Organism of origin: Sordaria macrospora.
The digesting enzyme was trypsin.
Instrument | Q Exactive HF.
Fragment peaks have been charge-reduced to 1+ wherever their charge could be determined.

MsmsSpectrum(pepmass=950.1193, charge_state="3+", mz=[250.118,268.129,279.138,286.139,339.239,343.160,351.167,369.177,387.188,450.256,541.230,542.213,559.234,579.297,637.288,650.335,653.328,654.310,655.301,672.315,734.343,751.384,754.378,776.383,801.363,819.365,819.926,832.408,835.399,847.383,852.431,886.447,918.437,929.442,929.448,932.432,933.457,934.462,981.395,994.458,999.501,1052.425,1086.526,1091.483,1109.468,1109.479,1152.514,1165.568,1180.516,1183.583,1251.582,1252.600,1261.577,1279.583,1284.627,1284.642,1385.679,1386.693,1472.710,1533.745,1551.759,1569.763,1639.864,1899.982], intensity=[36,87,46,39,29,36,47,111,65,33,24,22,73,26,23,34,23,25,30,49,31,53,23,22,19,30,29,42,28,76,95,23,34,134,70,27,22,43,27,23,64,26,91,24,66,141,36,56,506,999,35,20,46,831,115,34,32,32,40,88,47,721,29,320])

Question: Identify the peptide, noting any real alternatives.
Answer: KPIYDDDFDAVPSTTPSFTTAETTTK (confidence 0.99)

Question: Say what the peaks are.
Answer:
* 286.139 = int DAV
* 339.239 = b3+
* 387.188 = int PSTT
* 450.256 = y4+
* 579.297 = y5+
* 650.335 = y6+
* 751.384 = y7+
* 776.383 = y15-H2O++
* 835.399 = y8-NH3+
* 847.383 = b7+
* 852.431 = y8+
* 994.458 = b8+
* 999.501 = y9+
* 1086.526 = y10+
* 1109.479 = b9+
* 1152.514 = a10+
* 1165.568 = y11-H2O+
* 1180.516 = b10+
* 1183.583 = y11+
* 1251.582 = a11+
* 1261.577 = b11-H2O+
* 1279.583 = b11+
* 1284.627 = y12+
* 1385.679 = y13+
* 1386.693 = y13+ 13C
* 1472.710 = y14+
* 1551.759 = y15-H2O+
* 1569.763 = y15+

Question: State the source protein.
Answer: MICOS complex subunit (SMACR_04959, A0A8S9A5P9), residues 43 to 68.

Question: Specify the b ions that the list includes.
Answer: b3, b7, b8, b9, b10 and b11.